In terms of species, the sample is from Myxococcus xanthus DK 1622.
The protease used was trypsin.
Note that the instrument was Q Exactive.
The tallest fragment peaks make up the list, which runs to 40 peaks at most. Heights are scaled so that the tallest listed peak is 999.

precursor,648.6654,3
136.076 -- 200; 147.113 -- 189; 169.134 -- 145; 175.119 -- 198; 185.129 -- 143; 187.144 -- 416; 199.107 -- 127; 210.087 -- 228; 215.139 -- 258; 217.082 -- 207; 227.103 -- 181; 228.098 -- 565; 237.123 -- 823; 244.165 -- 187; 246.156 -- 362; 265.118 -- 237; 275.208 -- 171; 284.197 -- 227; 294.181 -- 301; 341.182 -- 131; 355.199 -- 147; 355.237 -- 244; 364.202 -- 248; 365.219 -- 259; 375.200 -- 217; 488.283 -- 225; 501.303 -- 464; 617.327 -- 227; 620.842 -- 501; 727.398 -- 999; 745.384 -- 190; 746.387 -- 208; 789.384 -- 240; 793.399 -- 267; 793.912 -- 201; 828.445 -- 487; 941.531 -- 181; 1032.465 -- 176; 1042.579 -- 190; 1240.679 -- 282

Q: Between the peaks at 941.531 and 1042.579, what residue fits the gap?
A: The residue matching the gap of 101.048 is threonine (T), residue mass 101.048.

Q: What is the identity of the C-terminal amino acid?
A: Lysine (K)

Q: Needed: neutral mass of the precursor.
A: 1942.974 Da, i.e. (m/z − 1.00728) × 3.

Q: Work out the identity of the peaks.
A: y1+ +K 147.11, y2+ +K 275.21, y4+ +PE 501.30, y6+ +PE 727.40, y6++ 364.20, y7+ +T 828.45, y8+ +L 941.53, y9+ +T 1042.58, y11+ +PT 1240.68, y11++ 620.84, y14++ +TDE 793.40, y6-H2O++ 355.20, b3-H2O+ 228.10, b4-H2O+ 341.18, TL-CO internal 187.14, PT internal 199.11, TL internal 215.14, TD internal 217.08, EP internal 227.10

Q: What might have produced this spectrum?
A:
1. GSTLTDEPTTLTPEPEKK (prob. 0.99)
Likely co-fragmented peptide: RITVDKDNTTIVDGAGGQQEIEAR [z=4] - y1+ 175.12, y2+ 246.16, y3+ 375.20, y4+ 488.28, y5+ 617.33, y6+ 745.38